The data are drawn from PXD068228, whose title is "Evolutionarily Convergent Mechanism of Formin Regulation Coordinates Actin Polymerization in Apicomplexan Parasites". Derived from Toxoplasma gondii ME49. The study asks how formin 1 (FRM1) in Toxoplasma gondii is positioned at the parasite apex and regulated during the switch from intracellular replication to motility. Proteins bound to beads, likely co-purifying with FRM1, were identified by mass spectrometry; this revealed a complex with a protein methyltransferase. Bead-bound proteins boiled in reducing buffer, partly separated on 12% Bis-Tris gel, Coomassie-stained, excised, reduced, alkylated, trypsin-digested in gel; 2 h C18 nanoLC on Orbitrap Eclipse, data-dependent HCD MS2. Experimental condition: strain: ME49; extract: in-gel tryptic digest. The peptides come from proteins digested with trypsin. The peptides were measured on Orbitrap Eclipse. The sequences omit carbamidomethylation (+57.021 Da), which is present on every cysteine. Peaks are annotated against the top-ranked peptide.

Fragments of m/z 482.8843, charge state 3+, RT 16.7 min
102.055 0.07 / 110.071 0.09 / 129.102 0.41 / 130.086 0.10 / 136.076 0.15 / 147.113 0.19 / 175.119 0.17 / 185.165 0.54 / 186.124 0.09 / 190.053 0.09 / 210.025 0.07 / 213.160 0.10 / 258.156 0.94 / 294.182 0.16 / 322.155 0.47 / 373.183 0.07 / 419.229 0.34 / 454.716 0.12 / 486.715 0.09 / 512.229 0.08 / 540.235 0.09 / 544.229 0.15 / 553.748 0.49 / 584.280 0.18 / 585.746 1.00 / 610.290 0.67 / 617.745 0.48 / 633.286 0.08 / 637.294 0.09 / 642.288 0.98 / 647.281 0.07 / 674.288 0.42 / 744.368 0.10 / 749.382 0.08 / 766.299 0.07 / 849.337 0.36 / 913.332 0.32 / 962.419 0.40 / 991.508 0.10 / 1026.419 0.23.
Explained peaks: 585.746 = y9-CH4SO++ | 642.288 = y10-CH4SO++ | 258.156 = y2-CH4SO | 185.165 = a2 | 617.745 = y9++ | 322.155 = y2 | 674.288 = y10++ | 175.119 = y1 | 544.229 = y8++ | 136.076 = immonium Y | 454.716 = y7-CH4SO++ | 213.160 = b2 | 637.294 = y5-CH4SO | 486.715 = y7++ | 512.229 = y8-CH4SO++ | 373.183 = y3-CH4SO
Hits:
  VLM(ox)DRDTYDM(ox)R (prob. 99%)
Mods: oxidation on M3 and oxidation on M10 | Molecular formula: C58H95N17O22S2 | Theoretical neutral mass: 1445.6279 Da | Precursor error: +2.2 ppm | Explained intensity: 55% | Bond coverage: 6 of 10 | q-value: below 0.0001 | Source protein: rRNA pseudouridine synthase (TGME49_214210, A0A125YRK1) | Species: Toxoplasma gondii | Order not shown by the fragments: R5-D9